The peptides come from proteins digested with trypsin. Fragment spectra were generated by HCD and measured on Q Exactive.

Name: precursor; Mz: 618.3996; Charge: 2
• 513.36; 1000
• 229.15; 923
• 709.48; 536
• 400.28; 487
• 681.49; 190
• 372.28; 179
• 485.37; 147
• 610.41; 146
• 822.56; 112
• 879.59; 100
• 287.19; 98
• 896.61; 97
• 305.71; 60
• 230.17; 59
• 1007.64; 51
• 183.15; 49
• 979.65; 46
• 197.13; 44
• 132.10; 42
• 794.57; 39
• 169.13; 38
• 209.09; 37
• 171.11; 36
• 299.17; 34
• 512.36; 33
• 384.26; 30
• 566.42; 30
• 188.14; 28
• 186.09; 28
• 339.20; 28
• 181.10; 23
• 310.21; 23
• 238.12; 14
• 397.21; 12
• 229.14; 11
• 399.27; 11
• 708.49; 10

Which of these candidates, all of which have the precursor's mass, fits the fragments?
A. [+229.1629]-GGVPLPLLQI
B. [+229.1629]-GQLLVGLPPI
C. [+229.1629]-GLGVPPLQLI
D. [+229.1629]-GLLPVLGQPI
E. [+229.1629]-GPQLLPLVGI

D

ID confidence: 0.99
Peak annotations: 132.10 [y1]; 169.13 [int. PV-CO]; 171.11 [int. LG]; 186.09 [int. GQ]; 197.13 [int. PV]; 229.15 [y2]; 230.17 [whole tag]; 287.19 [b1]; 299.17 [int. LGQ]; 310.21 [int. LPV]; 339.20 [y3-H2O]; 372.28 [a2]; 397.21 [y4-NH3]; 400.28 [b2]; 485.37 [a3]; 513.36 [b3]; 610.41 [b4]; 681.49 [a5]; 709.48 [b5]; 794.57 [a6]; 822.56 [b6]; 879.59 [b7]; 979.65 [a8]; 1007.64 [b8]